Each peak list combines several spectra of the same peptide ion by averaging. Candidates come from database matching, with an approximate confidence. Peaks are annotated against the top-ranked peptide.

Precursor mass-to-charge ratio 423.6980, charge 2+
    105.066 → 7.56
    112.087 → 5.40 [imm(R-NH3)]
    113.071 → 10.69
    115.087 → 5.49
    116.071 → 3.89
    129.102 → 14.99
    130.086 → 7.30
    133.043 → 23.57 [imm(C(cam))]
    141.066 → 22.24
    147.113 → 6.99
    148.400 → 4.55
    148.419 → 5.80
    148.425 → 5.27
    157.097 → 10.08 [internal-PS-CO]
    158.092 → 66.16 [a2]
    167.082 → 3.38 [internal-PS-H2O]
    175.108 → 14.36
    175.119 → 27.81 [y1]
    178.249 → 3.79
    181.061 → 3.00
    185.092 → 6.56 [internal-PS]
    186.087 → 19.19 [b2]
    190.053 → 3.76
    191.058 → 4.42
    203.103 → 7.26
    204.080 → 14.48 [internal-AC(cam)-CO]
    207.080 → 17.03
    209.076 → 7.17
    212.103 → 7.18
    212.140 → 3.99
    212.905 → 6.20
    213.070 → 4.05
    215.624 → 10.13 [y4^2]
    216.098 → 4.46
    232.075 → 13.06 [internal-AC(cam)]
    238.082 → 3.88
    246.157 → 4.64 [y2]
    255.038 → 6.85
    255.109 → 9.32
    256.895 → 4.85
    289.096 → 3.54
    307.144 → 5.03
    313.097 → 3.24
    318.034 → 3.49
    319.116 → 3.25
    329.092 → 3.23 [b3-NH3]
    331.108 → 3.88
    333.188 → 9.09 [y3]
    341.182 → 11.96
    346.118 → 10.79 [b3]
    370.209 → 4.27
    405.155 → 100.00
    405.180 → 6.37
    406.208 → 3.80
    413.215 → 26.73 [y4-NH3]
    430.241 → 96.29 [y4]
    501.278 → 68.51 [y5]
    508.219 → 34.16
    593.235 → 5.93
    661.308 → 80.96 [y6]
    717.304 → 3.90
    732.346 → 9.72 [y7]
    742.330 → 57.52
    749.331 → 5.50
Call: NAC(cam)APSAR
ID confidence: confident
PTMs: carbamidomethylation on C3; Monoisotopic mass: 845.3814 Da; Source protein: Keratin, type II cuticular Hb6 (KRT86, O43790); Protein positions: 468-475; Residues whose order the peaks leave open: none

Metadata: The origin of the sample is Homo sapiens. Spectra were acquired by HCD fragmentation.